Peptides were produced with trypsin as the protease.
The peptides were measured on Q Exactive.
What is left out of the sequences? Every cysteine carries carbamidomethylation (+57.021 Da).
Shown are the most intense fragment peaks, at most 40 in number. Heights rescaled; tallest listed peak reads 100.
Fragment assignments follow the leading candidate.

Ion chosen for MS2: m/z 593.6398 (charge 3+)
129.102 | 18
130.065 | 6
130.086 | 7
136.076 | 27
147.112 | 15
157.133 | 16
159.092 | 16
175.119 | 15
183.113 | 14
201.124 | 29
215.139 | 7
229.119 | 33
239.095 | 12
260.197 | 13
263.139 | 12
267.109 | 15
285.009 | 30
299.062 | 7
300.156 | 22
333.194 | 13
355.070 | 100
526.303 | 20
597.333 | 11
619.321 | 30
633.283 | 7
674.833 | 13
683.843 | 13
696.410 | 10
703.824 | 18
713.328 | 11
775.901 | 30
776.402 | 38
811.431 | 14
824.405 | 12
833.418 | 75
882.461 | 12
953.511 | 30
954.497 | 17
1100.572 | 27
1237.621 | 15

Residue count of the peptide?
Length: 16 residues.

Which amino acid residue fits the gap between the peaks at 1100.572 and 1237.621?
It works out to 137.049, which fits histidine (H) (residue mass 137.059).

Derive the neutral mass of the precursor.
Multiplying (m/z − 1.00728) by 3 gives a neutral mass of 1777.898 Da.

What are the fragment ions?
y1-H2O 129.102 | y1-NH3 130.086 | y1 147.112 | a2 201.124 | b2 229.119 | y2 260.197 | internal EH 267.109 | b3 300.156 | y4 526.303 | y5 597.333 | y11++ 619.321 | y12-H2O++ 674.833 | y12++ 683.843 | y6 696.410 | y14++ 775.901 | y14++ isotope 776.402 | y7 811.431 | y15-H2O++ 824.405 | y15++ 833.418 | y8 882.461 | y9 953.511 | y10 1100.572 | y11 1237.621

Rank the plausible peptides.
{"IDAIEHFAADVAHELK": "99%"}

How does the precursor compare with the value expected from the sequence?
Theoretical m/z 593.6406; mass error -1.3 ppm.

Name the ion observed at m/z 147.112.
The peak at m/z 147.112 comes from y1, that is, the last residue (K), charge 1+.